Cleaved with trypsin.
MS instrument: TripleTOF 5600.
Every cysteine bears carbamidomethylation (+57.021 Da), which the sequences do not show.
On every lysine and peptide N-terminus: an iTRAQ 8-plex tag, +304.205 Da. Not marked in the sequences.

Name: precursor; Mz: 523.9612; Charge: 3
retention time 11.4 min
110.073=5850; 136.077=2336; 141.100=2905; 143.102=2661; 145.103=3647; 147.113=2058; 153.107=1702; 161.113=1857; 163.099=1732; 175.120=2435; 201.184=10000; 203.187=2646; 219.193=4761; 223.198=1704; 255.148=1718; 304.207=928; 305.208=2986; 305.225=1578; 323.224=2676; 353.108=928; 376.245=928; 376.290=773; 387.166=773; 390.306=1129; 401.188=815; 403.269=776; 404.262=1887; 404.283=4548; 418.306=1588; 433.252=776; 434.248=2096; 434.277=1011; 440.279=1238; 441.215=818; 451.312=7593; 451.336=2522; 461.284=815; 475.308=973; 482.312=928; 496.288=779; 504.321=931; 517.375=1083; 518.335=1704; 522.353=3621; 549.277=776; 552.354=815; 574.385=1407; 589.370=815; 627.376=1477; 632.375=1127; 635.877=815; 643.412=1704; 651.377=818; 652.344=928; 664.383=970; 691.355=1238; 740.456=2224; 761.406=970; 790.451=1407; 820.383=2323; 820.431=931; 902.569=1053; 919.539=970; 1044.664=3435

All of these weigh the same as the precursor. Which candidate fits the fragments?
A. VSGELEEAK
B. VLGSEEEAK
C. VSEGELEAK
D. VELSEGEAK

The answer is B.

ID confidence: confident, 99%
Assigned peaks: {"451.312": "y1+", "522.353": "y2+", "404.283": "b1+", "517.375": "b2+", "574.385": "b3+", "790.451": "b5+", "643.412": "b4-H2O+", "376.290": "a1+"}